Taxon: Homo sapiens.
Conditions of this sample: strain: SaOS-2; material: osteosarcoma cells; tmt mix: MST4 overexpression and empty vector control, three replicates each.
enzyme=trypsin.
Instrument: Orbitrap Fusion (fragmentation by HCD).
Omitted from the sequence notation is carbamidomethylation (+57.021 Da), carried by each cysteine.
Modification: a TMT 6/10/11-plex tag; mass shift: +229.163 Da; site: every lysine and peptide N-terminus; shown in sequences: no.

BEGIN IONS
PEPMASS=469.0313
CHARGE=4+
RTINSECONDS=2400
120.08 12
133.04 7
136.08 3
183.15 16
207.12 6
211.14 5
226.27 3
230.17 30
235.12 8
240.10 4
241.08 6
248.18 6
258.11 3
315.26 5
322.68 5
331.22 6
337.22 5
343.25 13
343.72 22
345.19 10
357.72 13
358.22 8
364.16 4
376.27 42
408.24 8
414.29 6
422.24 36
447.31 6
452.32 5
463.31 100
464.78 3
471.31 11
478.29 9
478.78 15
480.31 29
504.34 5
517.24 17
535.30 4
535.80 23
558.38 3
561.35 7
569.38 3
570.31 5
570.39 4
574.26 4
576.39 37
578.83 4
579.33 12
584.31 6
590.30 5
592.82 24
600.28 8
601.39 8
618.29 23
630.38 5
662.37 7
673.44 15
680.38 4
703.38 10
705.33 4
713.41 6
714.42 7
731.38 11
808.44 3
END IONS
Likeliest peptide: LHPHELNNLLSK (high, 99%)
Modifications: only the fixed ones
Elemental formula: C79[13C]8H143N21[15N]2O22
Calculated monoisotopic mass: 1872.0987 Da
Precursor mass error: -1.4 ppm
Share of listed intensity explained: 55%
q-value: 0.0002
Protein match: TATA-binding protein-associated factor 172 (BTAF1, O14981)
Residues: 35-46
Organism: Homo sapiens
Residues whose order the peaks leave open: P3-H4
Fragment annotation:
207.12,internal-HP-CO
230.17,intact tag
235.12,internal-HP
315.26,a1
343.25,b1
357.72,b4++
364.16,internal-PHE
376.27,y1
422.24,b5++
452.32,a2
463.31,y2
478.78,b6++
480.31,b2
535.80,b7++
558.38,y3-H2O
576.39,y3
584.31,b8-NH3++
592.82,b8++
705.33,internal-PHELNN
714.42,b4